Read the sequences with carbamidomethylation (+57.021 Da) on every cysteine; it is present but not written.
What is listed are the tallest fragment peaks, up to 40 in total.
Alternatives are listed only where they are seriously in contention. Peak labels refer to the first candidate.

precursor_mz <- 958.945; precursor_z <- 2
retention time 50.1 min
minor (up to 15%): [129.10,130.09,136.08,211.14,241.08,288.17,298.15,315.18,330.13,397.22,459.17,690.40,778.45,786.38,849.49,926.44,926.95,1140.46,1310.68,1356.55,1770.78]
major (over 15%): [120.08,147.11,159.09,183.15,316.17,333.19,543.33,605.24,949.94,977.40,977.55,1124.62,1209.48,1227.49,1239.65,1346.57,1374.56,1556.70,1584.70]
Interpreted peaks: 147.11 y1 +K, 333.19 y2 +W, 543.33 y4 +PI, 690.40 y5 +F, 786.38 y13^2, 977.40 b9, 1140.46 b10 +Y, 1227.49 b11 +S, 1374.56 b12 +F, 1584.70 b14 +PI, 1770.78 b15 +W, 129.10 y1-H2O, 130.09 y1-NH3, 315.18 y2-H2O, 316.17 y2-NH3, 1209.48 b11-H2O, 605.24 b11-H2O^2, 1356.55 b12-H2O, 1346.57 a12, 1556.70 a14, 949.94 parent-H2O^2, 183.15 int. PI-CO, 211.14 int. PI, 397.22 int. PIW, 120.08 F immonium, 136.08 Y immonium, 159.09 W immonium
Ranked matches:
- ETDRGMSAEYSFPIWK (prob. 0.90)
PTMs: none
Formula: C86H125N21O27S
Theoretical neutral mass: 1915.8774 Da
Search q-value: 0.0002
Source protein: Sorting and assembly machinery component 50 homolog (SAMM50, Q9Y512)
Protein positions: 206-221
Species: Homo sapiens
Observed mass: 1915.875 Da
Order not fixed by the main ion series: E1-D3, R4-E9, P13-I14

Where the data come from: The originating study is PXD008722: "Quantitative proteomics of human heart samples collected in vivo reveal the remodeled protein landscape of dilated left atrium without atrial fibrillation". Sample origin: Homo sapiens. The sample: material: right atrium biopsy; clinical group: mitral valve regurgitation; fraction: 11. The proteins had been digested by trypsin. Mass spectrometer: Q Exactive. Fragmentation method: HCD.